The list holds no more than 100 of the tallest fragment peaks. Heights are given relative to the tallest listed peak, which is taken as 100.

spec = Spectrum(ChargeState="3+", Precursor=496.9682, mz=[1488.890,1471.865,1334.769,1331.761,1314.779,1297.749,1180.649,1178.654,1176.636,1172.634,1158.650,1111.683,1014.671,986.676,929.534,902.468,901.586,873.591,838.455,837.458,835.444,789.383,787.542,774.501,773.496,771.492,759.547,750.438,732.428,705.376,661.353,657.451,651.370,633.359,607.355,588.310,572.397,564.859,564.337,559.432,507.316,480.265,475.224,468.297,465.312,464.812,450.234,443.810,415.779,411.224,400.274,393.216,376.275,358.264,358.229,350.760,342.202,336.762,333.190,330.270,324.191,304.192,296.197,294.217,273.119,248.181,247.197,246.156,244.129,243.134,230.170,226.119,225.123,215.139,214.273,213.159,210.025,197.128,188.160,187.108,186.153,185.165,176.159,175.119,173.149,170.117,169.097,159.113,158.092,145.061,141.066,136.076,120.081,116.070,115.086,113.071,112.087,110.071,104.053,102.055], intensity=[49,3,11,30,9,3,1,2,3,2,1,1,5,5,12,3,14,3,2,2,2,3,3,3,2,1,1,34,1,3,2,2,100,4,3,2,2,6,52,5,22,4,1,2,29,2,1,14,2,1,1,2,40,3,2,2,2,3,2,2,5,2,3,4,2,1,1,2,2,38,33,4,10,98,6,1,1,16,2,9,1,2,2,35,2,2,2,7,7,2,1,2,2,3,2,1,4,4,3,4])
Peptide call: [+229.1629]-K[+229.1629]LSNLNADR
Conf.: 90%
Chemical formula: C58[13C]8H115N17[15N]2O19
Monoisotopic mass: 1487.8826 Da
Precursor mass error: +0.1 ppm
Intensity explained: 23%
Bonds covered: 7 of 8
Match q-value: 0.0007
Source protein: Leucine-rich repeat-containing protein 1 (LRRC1, Q9BTT6)
Species: Homo sapiens
Annotation:
- y(1), 175.119
- y(4), 475.224
- y(5), 588.310
- y(7), 789.383
- y(8), 902.468
- b(1)^2, 294.217
- b(2)^2, 350.760
- b(3), 787.542
- b(4), 901.586
- b(5), 1014.671
- b(6)^2, 564.859
- b(8), 1314.779
- y(1)-NH3, 158.092
- y(2)-NH3, 273.119
- b(6)-NH3, 1111.683
- b(8)-NH3, 1297.749
- a(1), 559.432
- a(3), 759.547
- a(4), 873.591
- a(5), 986.676
- parent, 1488.890
- immonium R-NH3, 112.087
- whole tag, 230.170

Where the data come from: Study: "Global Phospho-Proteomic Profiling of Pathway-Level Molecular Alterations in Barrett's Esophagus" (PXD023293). Organism: Homo sapiens. Sample conditions: material: esophageal biopsy; multiplexed: Barrett's esophagus, paired adjacent normal and non-Barrett's control biopsies. Protease used: trypsin. Instrument used: Q Exactive HF-X. The peak lists were processed by MaxQuant, which moves fragments of known charge to their 1+ m/z.